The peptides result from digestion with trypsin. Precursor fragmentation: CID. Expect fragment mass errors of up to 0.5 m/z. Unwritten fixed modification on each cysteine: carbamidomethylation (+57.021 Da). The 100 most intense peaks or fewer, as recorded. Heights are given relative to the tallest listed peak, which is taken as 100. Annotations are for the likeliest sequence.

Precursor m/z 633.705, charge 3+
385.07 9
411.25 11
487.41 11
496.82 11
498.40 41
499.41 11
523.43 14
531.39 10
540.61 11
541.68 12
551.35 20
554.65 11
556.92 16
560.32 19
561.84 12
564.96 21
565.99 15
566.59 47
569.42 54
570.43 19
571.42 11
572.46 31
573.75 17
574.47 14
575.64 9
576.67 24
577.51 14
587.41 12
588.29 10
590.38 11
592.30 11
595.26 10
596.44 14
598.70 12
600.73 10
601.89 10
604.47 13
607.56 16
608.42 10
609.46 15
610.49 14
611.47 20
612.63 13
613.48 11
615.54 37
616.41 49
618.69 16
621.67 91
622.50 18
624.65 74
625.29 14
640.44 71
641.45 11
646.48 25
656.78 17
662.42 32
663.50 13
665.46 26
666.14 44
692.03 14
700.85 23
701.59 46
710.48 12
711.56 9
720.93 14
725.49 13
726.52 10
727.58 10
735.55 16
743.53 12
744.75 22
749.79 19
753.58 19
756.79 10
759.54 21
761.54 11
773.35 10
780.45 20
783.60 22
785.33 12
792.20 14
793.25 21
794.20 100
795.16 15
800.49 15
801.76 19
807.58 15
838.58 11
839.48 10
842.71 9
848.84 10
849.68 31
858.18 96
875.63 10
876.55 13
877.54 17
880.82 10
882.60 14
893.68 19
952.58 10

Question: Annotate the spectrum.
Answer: 411.25 is y3+; 498.40 is y4+; 569.42 is y5+; 640.44 is y6+; 753.58 is y7+; 794.20 is y15++; 572.46 is y16+++; 893.68 is y17++; 780.45 is b8+; 523.43 is b10++; 666.14 is b13++; 858.18 is y16++ or b17++; 641.45 is y6+ 13C

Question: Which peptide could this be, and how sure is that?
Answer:
#1 LAQGEAPIK[Label:13C(6)15N(2)]ETLAASLIR[Label:13C(6)15N(4)] - 99%